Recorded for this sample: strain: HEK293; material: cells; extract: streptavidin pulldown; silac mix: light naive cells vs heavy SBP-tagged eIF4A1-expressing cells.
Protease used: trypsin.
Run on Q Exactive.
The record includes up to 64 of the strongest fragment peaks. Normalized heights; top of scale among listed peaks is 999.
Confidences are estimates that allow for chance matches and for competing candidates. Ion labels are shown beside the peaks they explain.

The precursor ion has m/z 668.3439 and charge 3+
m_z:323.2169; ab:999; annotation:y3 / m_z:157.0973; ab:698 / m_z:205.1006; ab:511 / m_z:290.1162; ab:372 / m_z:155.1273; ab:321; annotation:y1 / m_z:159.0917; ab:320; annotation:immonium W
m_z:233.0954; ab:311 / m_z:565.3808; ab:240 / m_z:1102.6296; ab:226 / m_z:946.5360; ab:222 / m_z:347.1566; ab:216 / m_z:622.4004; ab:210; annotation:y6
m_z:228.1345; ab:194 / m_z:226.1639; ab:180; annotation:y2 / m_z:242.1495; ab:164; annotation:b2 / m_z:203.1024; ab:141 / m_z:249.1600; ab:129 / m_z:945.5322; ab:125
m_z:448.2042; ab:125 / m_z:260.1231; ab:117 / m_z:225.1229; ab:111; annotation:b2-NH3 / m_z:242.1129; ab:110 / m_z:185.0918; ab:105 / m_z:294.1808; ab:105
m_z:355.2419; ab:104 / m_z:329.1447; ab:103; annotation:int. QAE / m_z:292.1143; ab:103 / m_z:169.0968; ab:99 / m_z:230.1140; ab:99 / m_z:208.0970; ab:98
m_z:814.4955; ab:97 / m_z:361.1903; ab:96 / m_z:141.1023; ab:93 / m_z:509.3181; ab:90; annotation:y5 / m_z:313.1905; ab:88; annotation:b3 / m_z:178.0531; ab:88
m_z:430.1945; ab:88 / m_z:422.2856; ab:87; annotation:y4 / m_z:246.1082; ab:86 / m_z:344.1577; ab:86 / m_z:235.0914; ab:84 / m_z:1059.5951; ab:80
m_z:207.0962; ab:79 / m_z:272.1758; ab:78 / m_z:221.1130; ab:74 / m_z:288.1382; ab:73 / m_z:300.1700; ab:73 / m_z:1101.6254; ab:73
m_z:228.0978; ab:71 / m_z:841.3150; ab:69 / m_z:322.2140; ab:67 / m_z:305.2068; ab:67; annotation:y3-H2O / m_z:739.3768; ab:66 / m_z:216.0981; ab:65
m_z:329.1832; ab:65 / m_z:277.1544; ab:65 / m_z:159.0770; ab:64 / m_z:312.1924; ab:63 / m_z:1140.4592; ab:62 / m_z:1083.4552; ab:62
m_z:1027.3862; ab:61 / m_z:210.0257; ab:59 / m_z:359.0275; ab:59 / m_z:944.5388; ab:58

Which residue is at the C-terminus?
Lysine, symbol K.

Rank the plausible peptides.
LQAEWHDSDWILSVPAK[+8.0142] - 0.99

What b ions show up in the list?
b2 and b3.

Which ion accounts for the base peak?
m/z 323.2169 is assigned as y3, that is, the last 3 residues (PAK), charge 1+.

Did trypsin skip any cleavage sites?
Count: 0.

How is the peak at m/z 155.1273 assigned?
What appears at m/z 155.1273 is y1, namely the last residue (K), charge 1+.